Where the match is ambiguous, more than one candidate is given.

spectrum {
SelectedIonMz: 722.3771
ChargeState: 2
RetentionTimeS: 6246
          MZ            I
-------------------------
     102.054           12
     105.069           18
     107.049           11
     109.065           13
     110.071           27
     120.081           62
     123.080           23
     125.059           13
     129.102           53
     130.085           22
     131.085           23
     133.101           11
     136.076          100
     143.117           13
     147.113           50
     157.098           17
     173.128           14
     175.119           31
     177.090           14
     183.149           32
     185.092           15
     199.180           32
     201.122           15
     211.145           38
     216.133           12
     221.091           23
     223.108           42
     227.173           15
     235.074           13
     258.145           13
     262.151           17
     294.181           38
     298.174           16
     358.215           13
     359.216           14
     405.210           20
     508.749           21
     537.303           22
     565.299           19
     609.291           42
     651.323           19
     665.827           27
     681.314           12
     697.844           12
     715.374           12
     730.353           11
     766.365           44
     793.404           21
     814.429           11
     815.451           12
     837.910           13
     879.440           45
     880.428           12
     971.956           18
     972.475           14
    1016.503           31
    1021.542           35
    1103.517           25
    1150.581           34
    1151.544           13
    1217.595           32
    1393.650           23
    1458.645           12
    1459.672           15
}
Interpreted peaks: y_1 = 147.113, y_2 = 294.181, y_5 = 651.323, y_6 = 766.365, y_7 = 879.440, y_8 = 1016.503, y_8++ = 508.749, y_9 = 1103.517, y_10 = 1217.595, y_10++ = 609.291, y_11++ = 665.827, b_2 = 227.173, b_5 = 565.299, b_7 = 793.404, b_9 = 1021.542, b_10 = 1150.581, y_1-H2O = 129.102, y_1-NH3 = 130.085, y_3-H2O = 405.210, a_2 = 199.180, imm(E) = 102.054, imm(H) = 110.071, imm(F) = 120.081
Best candidate: LLNSHIDLDEFK, probability 99%
Mods: none
Elemental formula: C65H102N16O21
Theoretical neutral mass: 1442.7405 Da
Mass error: -0.6 ppm
Protein match: Heme A synthase COX15 (COX15, P40086)

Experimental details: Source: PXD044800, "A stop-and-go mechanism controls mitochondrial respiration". The sample was sourced from Saccharomyces cerevisiae. The sample: material: mitochondria. Protease used: trypsin. Recorded on Orbitrap Exploris 480.